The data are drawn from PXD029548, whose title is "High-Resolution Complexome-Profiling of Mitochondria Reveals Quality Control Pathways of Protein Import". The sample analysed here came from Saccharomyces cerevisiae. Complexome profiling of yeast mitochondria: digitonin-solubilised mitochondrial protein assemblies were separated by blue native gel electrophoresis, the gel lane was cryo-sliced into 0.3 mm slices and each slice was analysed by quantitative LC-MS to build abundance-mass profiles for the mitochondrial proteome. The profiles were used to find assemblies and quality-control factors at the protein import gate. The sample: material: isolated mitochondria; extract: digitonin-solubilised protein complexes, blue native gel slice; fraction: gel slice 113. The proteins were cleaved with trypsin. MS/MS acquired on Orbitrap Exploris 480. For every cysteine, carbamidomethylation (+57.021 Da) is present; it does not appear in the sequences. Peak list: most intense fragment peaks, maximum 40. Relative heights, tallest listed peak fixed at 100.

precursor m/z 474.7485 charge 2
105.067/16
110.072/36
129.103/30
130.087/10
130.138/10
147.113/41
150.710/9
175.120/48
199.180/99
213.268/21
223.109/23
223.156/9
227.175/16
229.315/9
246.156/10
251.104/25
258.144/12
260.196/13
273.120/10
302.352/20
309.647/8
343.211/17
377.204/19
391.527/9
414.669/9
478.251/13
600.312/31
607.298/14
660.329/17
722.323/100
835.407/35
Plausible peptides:
1. LLDETTEK, 0.99
Elemental formula: C40H69N9O17
Share of listed intensity explained: 53%
Backbone bonds with an ion: 6 of 7
Taxon: Saccharomyces cerevisiae
Observed mass: 947.482 Da
Stretches of unproven order: T6-E7
Fragment assignments: y1 +K (147.113), y3 +TE (377.204), y4 +T (478.251), y5 +E (607.298), y6 +D (722.323), y7 +L (835.407), b2 +LL (227.175), y1-H2O (129.103), y1-NH3 (130.087), y2-H2O (258.144), a2 (199.180)